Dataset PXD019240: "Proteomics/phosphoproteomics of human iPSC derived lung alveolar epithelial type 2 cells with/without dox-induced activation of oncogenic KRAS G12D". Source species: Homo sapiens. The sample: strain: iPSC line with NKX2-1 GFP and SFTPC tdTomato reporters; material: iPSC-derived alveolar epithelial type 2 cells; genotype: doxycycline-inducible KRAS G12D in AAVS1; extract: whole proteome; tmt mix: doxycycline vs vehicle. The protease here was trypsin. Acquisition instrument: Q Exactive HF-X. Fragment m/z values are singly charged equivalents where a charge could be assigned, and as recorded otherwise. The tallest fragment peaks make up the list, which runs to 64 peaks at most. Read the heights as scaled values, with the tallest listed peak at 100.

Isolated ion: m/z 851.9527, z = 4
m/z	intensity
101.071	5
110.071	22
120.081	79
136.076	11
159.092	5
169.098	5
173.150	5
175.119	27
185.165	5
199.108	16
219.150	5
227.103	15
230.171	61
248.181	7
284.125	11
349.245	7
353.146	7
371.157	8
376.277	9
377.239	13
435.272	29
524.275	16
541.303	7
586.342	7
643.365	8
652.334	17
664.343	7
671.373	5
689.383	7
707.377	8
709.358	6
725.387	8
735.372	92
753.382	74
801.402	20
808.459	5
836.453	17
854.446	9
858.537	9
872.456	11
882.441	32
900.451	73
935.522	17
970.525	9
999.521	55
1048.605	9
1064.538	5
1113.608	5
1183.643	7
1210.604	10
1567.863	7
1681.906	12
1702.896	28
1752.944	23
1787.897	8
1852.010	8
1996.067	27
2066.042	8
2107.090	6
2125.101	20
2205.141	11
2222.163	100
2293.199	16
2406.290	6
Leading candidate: (tmt)-FM(ox)QTFVLAPEGSVANK(tmt)FYVHNDIFR (prob. 99%)
Chemical formula: C153[13C]8H240N36[15N]2O41S
Precursor mass error: +0.7 ppm
Bonds covered: 19 of 24
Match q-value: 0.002
Source protein: Ras GTPase-activating protein-binding protein 1 (G3BP1, Q13283)
Organism: Homo sapiens
Peak identities:
2222.16 y17
735.37 b4-H2O
120.08 imm(F)
753.38 b4
900.45 b5
230.17 whole tag
999.52 b6
882.44 b5-H2O
435.27 y3
1702.90 prec++
175.12 y1
1996.07 y15
1752.94 y12
110.07 imm(H)
2125.10 y16
801.40 y6
652.33 b3
935.52 b6-CH4SO
836.45 b5-CH4SO
199.11 int PE-CO
524.28 b2
2293.20 y18
227.10 int PE
377.24 b1
1681.91 y11
284.13 int PEG
136.08 imm(Y)
872.46 a5
2205.14 y17-NH3
1210.60 y9
1048.61 b7-CH4SO
1852.01 y13
725.39 a4
371.16 int PEGS
664.34 y5
349.25 a1
1183.64 b8
689.38 b4-CH4SO
1567.86 y10
2107.09 y16-H2O
2406.29 y19
101.07 imm(Q)
169.10 int AP